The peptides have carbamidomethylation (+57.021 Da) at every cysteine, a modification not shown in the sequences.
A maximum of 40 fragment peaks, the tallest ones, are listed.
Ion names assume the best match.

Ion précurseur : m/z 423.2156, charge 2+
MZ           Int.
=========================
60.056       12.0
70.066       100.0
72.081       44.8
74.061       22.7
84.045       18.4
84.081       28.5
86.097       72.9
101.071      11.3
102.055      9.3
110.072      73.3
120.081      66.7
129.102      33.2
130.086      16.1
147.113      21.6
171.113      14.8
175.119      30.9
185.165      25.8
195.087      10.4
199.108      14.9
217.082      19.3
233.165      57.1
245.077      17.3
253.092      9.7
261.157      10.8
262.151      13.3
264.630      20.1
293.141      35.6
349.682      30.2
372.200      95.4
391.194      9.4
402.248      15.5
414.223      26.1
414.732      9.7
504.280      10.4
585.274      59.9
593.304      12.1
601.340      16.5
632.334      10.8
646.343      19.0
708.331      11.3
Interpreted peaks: 110.072: immonium H, 86.097: immonium L/I, 120.081: immonium F, 585.274: y5, 233.165: a2, 293.141: y5^2, 175.119: y1, 349.682: y6^2, 264.630: y4^2, 217.082: internal ES, 84.045: immonium E-H2O, 171.113: internal LG, 262.151: y2, 261.157: b2, 195.087: internal GH, 391.194: y3, 102.055: immonium E
First choice: FLGHESR (confidence 99%)
Calculated mass: 844.4192 Da
Precursor error: -3.0 ppm

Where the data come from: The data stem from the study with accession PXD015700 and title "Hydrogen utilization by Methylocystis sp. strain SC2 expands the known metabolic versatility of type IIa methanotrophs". Taxon: Methylocystis hydrogenophila. Sample details: strain: SC2; material: cells. Protease: trypsin. The data come from Q Exactive.